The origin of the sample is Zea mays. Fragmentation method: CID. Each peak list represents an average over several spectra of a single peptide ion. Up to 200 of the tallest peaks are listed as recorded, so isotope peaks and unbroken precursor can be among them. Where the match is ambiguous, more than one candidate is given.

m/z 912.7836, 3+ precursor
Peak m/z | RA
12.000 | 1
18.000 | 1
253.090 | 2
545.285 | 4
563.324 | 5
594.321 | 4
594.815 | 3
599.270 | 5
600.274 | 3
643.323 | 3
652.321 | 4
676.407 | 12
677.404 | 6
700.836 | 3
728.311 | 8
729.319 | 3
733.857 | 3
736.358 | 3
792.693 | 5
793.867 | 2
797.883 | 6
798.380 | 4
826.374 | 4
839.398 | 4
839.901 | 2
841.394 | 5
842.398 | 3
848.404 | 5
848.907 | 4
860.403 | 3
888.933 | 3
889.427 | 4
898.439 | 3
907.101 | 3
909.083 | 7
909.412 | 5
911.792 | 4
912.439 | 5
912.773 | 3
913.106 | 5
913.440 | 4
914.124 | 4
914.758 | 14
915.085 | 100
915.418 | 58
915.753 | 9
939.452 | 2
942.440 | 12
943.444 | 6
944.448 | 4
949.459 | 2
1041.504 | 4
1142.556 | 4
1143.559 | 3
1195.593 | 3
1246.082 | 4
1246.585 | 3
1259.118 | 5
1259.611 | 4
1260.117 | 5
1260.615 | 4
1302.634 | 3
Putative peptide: VHQVVLPEDAVDYETVTLEHIESN
Match probability: 99%
Mods: none; Stretches of unproven order: V1-V5, P7-D9, A10-V11, D12-E14, H20-E22, S23-N24
Interpreted peaks:
ion	m/z
b5	563.324
b11^2	594.321
b11^2+i	594.815
y5	599.270
y5+i	600.274
b12-NH3^2	643.323
b6	676.407
b6+i	677.404
y6	728.311
y6+i	729.319
b14^2	797.883
b14^2+i	798.380
b15-H2O^2	839.398
b15-H2O^2+i	839.901
y7	841.394
y7+i	842.398
b15^2	848.404
b15^2+i	848.907
y15^2	860.403
b16-H2O^2	888.933
b16-H2O^2+i	889.427
precursor-NH3^3	907.101
precursor^3	912.773
precursor^3+i	913.106
precursor^3+2i	913.440
b17-H2O^2	939.452
y8	942.440
y8+i	943.444
y8+2i	944.448
y9	1041.504
y10	1142.556
y10+i	1143.559
b22^2	1259.118
b22^2+i	1259.611
b22^2+2i	1260.117
b22^2+3i	1260.615